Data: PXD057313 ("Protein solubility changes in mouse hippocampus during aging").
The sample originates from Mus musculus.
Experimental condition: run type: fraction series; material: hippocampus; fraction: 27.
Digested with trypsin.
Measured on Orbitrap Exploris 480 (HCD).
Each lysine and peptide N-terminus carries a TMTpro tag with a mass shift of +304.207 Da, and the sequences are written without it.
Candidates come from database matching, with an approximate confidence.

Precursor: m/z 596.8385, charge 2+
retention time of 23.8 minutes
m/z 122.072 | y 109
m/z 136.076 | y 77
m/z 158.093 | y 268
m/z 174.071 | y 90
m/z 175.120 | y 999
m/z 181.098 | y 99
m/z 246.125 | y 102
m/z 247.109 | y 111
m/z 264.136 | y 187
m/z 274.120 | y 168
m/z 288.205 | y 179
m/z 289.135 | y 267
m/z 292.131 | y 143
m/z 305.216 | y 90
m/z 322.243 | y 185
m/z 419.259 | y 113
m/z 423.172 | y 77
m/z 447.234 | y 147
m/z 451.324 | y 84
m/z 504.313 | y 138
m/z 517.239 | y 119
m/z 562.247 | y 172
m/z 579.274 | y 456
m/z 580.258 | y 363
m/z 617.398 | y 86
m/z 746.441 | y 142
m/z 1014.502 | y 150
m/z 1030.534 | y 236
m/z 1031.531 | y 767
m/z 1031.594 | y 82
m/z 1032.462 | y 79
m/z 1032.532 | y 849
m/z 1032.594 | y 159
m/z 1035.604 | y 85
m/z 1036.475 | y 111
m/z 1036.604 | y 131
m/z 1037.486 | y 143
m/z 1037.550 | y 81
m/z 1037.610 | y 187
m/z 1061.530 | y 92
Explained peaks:
158.093: y1-NH3
175.120: y1
305.216: intact tag
447.234: y4
504.313: b2
617.398: b3
746.441: b4
First choice: QALEASNR 0.45; or AQLENASR 0.20
Neutral mass: 1191.662 Da